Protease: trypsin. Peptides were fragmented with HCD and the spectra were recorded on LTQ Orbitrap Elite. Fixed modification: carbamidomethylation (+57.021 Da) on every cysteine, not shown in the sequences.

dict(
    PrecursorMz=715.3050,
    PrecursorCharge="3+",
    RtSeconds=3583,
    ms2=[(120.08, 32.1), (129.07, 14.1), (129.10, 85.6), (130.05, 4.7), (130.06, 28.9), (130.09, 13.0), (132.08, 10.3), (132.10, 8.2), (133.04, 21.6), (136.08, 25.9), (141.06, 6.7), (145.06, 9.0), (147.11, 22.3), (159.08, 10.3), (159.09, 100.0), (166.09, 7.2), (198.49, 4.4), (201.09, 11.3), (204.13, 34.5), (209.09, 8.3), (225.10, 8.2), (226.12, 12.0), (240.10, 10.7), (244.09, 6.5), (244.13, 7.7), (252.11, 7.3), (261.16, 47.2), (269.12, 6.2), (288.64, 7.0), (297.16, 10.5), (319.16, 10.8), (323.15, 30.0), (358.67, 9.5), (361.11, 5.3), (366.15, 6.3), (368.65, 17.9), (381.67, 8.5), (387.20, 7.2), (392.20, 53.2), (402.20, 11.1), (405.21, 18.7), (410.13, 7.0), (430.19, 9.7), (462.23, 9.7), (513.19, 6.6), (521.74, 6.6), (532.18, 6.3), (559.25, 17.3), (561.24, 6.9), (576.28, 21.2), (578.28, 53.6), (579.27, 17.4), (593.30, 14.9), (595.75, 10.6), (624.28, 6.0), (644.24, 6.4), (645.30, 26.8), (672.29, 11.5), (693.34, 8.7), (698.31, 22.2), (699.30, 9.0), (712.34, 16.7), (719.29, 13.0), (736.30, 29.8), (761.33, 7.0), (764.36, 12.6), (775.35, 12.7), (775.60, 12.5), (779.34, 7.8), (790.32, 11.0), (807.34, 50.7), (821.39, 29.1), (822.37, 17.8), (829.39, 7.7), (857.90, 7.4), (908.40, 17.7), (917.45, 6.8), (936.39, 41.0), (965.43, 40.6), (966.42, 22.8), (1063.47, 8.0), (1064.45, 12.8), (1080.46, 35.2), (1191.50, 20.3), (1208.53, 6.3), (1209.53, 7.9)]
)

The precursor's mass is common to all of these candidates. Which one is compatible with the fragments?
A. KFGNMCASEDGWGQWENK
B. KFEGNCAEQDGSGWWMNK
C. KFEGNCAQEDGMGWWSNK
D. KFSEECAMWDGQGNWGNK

It is B, KFEGNCAEQDGSGWWMNK. Series b and y, matched ions: 5 for A, 19 for B, 13 for C and 3 for D.

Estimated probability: 0.99
Ion assignments:
m/z 120.08: Imm-F
m/z 129.10: y1-H2O
m/z 130.09: y1-NH3
m/z 133.04: Imm-C(cam)
m/z 145.06: internal GS
m/z 147.11: y1
m/z 159.09: Imm-W
m/z 201.09: internal AE
m/z 244.09: internal QD
m/z 244.13: y2-NH3
m/z 261.16: y2
m/z 288.64: b5^2
m/z 361.11: internal CAE
m/z 368.65: b6^2
m/z 387.20: b3-H2O
m/z 392.20: y3
m/z 405.21: b3
m/z 430.19: internal GWW
m/z 462.23: b4
m/z 559.25: b5-NH3
m/z 561.24: y4-NH3
m/z 576.28: b5
m/z 578.28: y4
m/z 595.75: y10-H2O^2
m/z 719.29: b6-NH3
m/z 736.30: b6
m/z 764.36: y5
m/z 790.32: b7-NH3
m/z 807.34: b7
m/z 821.39: y6
m/z 908.40: y7
m/z 936.39: b8
m/z 965.43: y8
m/z 1064.45: b9
m/z 1080.46: y9
m/z 1191.50: y10-NH3
m/z 1208.53: y10
m/z 1209.53: y10 iso1